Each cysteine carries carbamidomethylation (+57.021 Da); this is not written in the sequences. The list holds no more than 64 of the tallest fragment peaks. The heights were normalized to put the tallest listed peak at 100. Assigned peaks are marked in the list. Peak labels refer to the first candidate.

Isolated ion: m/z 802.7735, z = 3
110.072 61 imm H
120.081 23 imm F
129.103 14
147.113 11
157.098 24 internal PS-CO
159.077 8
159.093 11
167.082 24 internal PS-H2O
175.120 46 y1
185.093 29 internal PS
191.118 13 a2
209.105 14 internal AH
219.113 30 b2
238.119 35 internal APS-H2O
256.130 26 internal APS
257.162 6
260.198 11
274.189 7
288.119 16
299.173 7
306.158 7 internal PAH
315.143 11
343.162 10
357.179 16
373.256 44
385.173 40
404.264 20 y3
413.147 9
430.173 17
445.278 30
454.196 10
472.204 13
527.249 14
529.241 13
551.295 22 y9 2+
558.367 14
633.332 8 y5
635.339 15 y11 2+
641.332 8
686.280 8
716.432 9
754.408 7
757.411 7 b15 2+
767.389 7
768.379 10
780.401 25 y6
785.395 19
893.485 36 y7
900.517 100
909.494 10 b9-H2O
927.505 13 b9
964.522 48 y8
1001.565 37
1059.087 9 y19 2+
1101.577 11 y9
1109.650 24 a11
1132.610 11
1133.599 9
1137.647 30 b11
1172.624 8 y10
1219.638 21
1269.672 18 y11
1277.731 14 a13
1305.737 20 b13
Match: FAAPSRPLSPLPAHALFNDKTR [confident, 99%]
Modified residues: none | Formula: C110H172N32O29 | Calculated monoisotopic mass: 2405.2968 Da | Error: +0.8 ppm | Explained intensity: 54% | Cleavages seen: 12 of 21 | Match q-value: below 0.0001 | Measured neutral mass: 2405.299 Da

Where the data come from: The sample is from Neurospora crassa. Recorded for this sample: strain: FGSC 2489; genotype: wild type; medium: Vogel's salts, pre-grown on 2% sucrose; treatment: D-xylose; dose: 2 mM; time: 2 minute. Proteolytic enzyme: trypsin. Measurements were performed with Q Exactive as the instrument.